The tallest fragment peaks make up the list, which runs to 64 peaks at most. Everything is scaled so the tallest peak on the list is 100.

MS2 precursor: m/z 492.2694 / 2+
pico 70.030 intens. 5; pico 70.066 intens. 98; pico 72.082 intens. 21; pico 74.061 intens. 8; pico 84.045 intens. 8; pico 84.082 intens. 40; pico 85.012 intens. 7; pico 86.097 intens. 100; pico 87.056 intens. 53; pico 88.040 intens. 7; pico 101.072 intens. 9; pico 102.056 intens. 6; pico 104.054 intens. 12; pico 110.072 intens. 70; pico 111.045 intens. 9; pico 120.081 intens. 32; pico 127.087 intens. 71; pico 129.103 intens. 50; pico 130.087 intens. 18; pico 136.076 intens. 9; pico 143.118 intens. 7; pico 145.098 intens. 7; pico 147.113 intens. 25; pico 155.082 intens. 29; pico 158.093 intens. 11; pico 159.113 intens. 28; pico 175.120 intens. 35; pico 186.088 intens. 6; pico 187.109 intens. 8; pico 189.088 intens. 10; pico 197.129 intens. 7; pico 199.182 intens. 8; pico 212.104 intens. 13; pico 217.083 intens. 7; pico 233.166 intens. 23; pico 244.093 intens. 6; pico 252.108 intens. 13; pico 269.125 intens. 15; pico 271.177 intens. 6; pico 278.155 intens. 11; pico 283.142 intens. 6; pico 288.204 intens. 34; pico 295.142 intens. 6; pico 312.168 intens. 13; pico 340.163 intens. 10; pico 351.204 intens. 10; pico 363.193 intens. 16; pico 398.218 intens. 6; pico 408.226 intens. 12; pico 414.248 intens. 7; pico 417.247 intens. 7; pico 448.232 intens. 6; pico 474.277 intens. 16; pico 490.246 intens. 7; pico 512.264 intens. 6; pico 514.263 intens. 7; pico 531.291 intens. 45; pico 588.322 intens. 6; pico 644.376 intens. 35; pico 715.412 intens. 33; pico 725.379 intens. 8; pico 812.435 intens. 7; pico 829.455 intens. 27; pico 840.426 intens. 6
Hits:
* GPNAINEIR (99%)
Modifications: none
Formula: C41H70N14O14
Intensity explained: 55%
Protein's organism: Kuenenia stuttgartiensis
Measured neutral mass: 982.524 Da
Annotated peaks: 86.097: imm. L/I | 70.066: imm. P | 127.087: a2 | 87.056: imm. N | 531.291: y4 | 175.120: y1 | 644.376: y5 | 288.204: y2 | 715.412: y6 | 155.082: b2 | 829.455: y7 | 269.125: b3 | 212.104: PN internal | 312.168: a4 | 158.093: y1-NH3 | 340.163: b4 | 84.045: imm. E-H2O | 514.263: y4-NH3 | 812.435: y7-NH3 | 417.247: y3 | 244.093: NE internal | 102.056: imm. E | 271.177: y2-NH3 | 186.088: NA internal | 283.142: PNA internal

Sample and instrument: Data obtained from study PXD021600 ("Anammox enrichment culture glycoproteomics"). The study covers Candidatus Kuenenia stuttgartensis and Candidatus Brocadia sapporoensis. Recorded for this sample: material: enrichment culture biomass. Digestion of the proteins employed trypsin. Note that the data were acquired on Q Exactive with HCD fragmentation.